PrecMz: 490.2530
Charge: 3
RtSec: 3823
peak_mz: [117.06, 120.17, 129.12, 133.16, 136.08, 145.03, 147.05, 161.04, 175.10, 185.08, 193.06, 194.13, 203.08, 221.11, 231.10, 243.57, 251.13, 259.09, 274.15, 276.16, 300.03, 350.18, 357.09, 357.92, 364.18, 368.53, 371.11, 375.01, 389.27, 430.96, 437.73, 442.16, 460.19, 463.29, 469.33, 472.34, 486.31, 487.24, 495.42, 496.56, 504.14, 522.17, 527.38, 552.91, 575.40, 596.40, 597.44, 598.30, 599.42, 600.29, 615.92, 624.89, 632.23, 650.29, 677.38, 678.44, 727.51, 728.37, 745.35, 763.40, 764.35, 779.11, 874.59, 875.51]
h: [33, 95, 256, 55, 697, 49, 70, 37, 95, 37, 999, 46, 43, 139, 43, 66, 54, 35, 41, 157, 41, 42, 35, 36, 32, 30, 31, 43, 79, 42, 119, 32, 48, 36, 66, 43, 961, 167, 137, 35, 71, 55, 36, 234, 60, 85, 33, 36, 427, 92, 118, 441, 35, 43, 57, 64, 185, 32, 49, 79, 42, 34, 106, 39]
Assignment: GYGSN(+0.98)DFKIPLTR
Confidence: 98%
Monoisotopic mass: 1467.7358 Da; Error: +0.9 ppm; Share of listed intensity explained: 73%; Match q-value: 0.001; Protein: Xanthine dehydrogenase family protein subunit M (N4G62_02775, A0ABU5LM05); Neutral mass: 1467.737 Da; Residues the ladder does not order: G1-Y2
Interpreted peaks: {"175.10": "y1", "276.16": "y2", "389.27": "y3", "486.31": "y4", "599.42": "y5", "727.51": "y6", "874.59": "y7", "437.73": "y7++", "495.42": "y8++", "552.91": "y9++", "596.40": "y10++", "624.89": "y11++", "221.11": "b2", "469.33": "y4-NH3", "615.92": "y11-H2O++", "203.08": "b2-H2O", "193.06": "a2", "120.17": "imm(F)", "136.08": "imm(Y)", "487.24": "y4 isotope", "600.29": "y5 isotope", "728.37": "y6 isotope", "875.51": "y7 isotope"}

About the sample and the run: Species listed for the study: Rhizobium sp. Leaf68 and Sphingomonas sp. Leaf257. Two leaf commensal bacteria, Sphingomonas Leaf257 and Rhizobium Leaf68, were recovered from Arabidopsis phyllosphere after mono- or co-colonization and their proteomes compared. Growth on agar served as a reference to in planta conditions. The aim was to test whether co-occurrence shifts proteome allocation. Protease: trypsin. MS instrument: Orbitrap Fusion | fragmentation: HCD. Fragment masses are of low resolution, good to about 0.5 m/z.